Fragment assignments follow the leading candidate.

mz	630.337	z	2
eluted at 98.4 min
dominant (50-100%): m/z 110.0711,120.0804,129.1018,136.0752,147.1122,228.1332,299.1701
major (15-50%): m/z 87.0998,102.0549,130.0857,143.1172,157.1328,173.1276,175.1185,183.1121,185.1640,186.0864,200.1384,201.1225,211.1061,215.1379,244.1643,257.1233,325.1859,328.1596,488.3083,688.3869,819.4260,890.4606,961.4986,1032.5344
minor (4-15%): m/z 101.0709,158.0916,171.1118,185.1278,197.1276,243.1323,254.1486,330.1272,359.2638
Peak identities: 147.1122 [y1 +K]; 359.2638 [y3 +LV]; 488.3083 [y4 +E]; 688.3869 [y6 +AE]; 819.4260 [y7 +M]; 890.4606 [y8 +A]; 961.4986 [y9 +A]; 1032.5344 [y10 +A]; 228.1332 [b2 +IN]; 299.1701 [b3 +A]; 129.1018 [y1-H2O]; 130.0857 [y1-NH3]; 211.1061 [b2-NH3]; 200.1384 [a2]; 158.0916 [int. NA-CO]; 186.0864 [int. NA]; 215.1379 [int. EL-CO]; 243.1323 [int. EL]; 257.1233 [int. NAA]; 328.1596 [int. NAAA]; 330.1272 [int. AEE]; 102.0549 [Imm-E]
Ranked matches:
1. INAAAMAEELVK 0.99
Chemical formula: C54H94N14O18S
Intensity explained: 61%
Backbone bonds with an ion: 8 of 11
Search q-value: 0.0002
Measured neutral mass: 1258.659 Da
Order not shown by the fragments: I1-N2, A7-E8, L10-V11

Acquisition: Palaeoproteomic analysis of dental calculus from premodern commoners buried in an urban cemetery, used to identify dietary proteins and assess the accessibility of food items. Calculus from each individual was extracted separately, and EDTA and pellet fractions were analysed by LC-MS/MS alongside bone collagen stable isotope analysis. Calculus (<10 mg) decalcified with EDTA (Tryps-IN protocol); EDTA supernatant and washed pellet fractions digested with trypsin and Lys-C, C18 StageTip cleanup; LC-MS/MS on Orbitrap Q Exactive Plus. The enzyme used for digestion was trypsin. Fragmentation: HCD; instrument: Q Exactive Plus.